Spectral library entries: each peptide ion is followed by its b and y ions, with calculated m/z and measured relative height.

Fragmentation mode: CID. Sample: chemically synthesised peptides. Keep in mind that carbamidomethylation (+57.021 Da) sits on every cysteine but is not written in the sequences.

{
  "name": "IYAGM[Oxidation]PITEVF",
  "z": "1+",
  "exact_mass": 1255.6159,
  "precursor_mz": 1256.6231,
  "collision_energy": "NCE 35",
  "peak_list": [[394.197, 8, "y3"], [405.213, 12, "b4"], [495.245, 8, "y4"], [552.249, 55, "b5"], [608.329, 2, "y5"], [649.301, 52, "b6"], [705.382, 354, "y6"], [762.385, 173, "b7"], [852.417, 29, "y7"], [863.433, 128, "b8"], [909.439, 41, "y8"], [980.476, 57, "y9"], [992.476, 356, "b9"], [1091.544, 999, "b10"], [1143.539, 20, "y10"]]
}

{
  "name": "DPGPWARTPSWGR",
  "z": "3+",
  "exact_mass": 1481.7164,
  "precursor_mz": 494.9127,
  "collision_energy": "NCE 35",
  "peak_list": [[175.119, 3, "y1"], [209.614, 24, "y3 2+"], [213.087, 142, "b2"], [232.140, 8, "y2"], [253.130, 7, "y4 2+"], [270.108, 79, "b3"], [301.656, 48, "y5 2+"], [352.180, 17, "y6 2+"], [367.161, 33, "b4"], [390.693, 15, "b7 2+"], [418.220, 155, "y3"], [430.230, 92, "y7 2+"], [441.217, 70, "b8 2+"], [465.749, 270, "y8 2+"], [505.252, 27, "y4"], [533.259, 9, "b10 2+"], [553.241, 23, "b5"], [558.789, 181, "y9 2+"], [602.305, 74, "y5"], [607.315, 844, "y10 2+"], [624.278, 14, "b6"], [626.299, 176, "b11 2+"], [635.826, 999, "y11 2+"], [684.352, 88, "y12 2+"], [703.352, 16, "y6"], [780.379, 2, "b7"], [859.453, 1, "y7"], [881.426, 8, "b8"], [978.479, 1, "b9"], [1065.511, 1, "b10"]]
}

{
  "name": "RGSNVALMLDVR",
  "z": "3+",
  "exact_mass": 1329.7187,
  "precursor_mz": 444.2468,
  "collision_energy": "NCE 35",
  "peak_list": [[137.597, 1, "y2 2+"], [151.085, 1, "b3 2+"], [175.119, 31, "y1"], [195.111, 4, "y3 2+"], [208.106, 1, "b4 2+"], [214.130, 5, "b2"], [251.653, 57, "y4 2+"], [257.640, 63, "b5 2+"], [274.187, 152, "y2"], [293.159, 589, "b6 2+"], [301.162, 5, "b3"], [317.173, 343, "y5 2+"], [349.701, 671, "b7 2+"], [373.715, 558, "y6 2+"], [389.214, 522, "y3"], [409.234, 215, "y7 2+"], [415.205, 999, "b4"], [415.221, 999, "b8 2+"], [458.768, 6, "y8 2+"], [471.763, 784, "b9 2+"], [502.298, 925, "y4"], [514.273, 413, "b5"], [529.277, 159, "b10 2+"], [559.305, 14, "y10 2+"], [578.811, 100, "b11 2+"], [585.310, 639, "b6"], [633.339, 747, "y5"], [698.394, 507, "b7"], [746.423, 458, "y6"], [817.460, 46, "y7"], [829.435, 117, "b8"], [942.519, 1, "b9"], [1057.546, 4, "b10"]]
}

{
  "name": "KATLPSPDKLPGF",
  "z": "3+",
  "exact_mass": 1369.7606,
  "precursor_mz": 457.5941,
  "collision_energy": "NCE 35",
  "peak_list": [[166.086, 39, "y1"], [200.139, 4, "b2"], [223.108, 14, "y2"], [256.166, 37, "b5 2+"], [299.682, 105, "b6 2+"], [301.187, 12, "b3"], [320.160, 159, "y3"], [348.208, 7, "b7 2+"], [387.213, 999, "y7 2+"], [405.721, 12, "b8 2+"], [414.271, 133, "b4"], [430.729, 9, "y8 2+"], [433.245, 5, "y4"], [469.769, 1, "b9 2+"], [479.256, 38, "y9 2+"], [511.324, 9, "b5"], [526.311, 104, "b10 2+"], [561.340, 13, "y5"], [574.837, 22, "b11 2+"], [598.356, 330, "b6"], [603.348, 56, "b12 2+"], [621.840, 6, "y12 2+"], [676.366, 42, "y6"], [695.409, 1, "b7"], [773.419, 138, "y7"], [810.436, 1, "b8"], [860.451, 8, "y8"], [938.531, 1, "b9"], [957.504, 1, "y9"]]
}

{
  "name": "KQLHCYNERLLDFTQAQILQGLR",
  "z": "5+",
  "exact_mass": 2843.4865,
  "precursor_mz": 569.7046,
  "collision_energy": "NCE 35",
  "peak_list": [[173.116, 6, "y3 2+"], [175.119, 20, "y1"], [223.116, 1, "b5 3+"], [237.145, 12, "y4 2+"], [254.156, 1, "b4 2+"], [257.161, 1, "b2"], [288.203, 24, "y2"], [293.687, 89, "y5 2+"], [315.485, 2, "b7 3+"], [334.171, 3, "b5 2+"], [345.224, 247, "y3"], [350.229, 63, "y6 2+"], [358.499, 3, "b8 3+"], [370.245, 4, "b3"], [410.533, 5, "b9 3+"], [414.259, 43, "y7 2+"], [415.703, 9, "b6 2+"], [448.228, 3, "b10 3+"], [449.777, 36, "y8 2+"], [472.724, 10, "b7 2+"], [473.283, 522, "y4"], [485.922, 7, "b11 3+"], [507.304, 12, "b4"], [513.806, 13, "y9 2+"], [524.265, 36, "b12 3+"], [564.330, 1, "y10 2+"], [586.367, 543, "y5"], [606.970, 83, "b14 3+"], [634.358, 13, "y16 3+"], [637.864, 15, "y11 2+"], [649.656, 214, "b15 3+"], [672.373, 12, "y17 3+"], [673.335, 172, "b16 3+"], [695.378, 6, "y12 2+"], [699.451, 301, "y6"], [728.380, 35, "b11 2+"], [751.920, 4, "y13 2+"], [753.716, 999, "b18 3+"], [785.893, 32, "b12 2+"], [791.411, 38, "b19 3+"], [808.462, 5, "y14 2+"], [825.757, 1, "y20 3+"], [827.510, 50, "y7"], [830.398, 2, "b6"], [834.097, 8, "b20 3+"], [853.104, 72, "b21 3+"], [859.428, 46, "b13 2+"], [863.452, 5, "y21 3+"], [886.513, 1, "y15 2+"], [898.547, 11, "y8"], [906.138, 2, "y22 3+"], [909.951, 46, "b14 2+"], [944.441, 1, "b7"], [973.981, 87, "b15 2+"], [1008.055, 1, "y17 2+"], [1009.499, 40, "b16 2+"], [1026.605, 1, "y9"], [1073.483, 136, "b8"], [1073.529, 136, "b17 2+"], [1127.653, 1, "y10"], [1130.071, 7, "b18 2+"], [1186.613, 1, "b19 2+"]]
}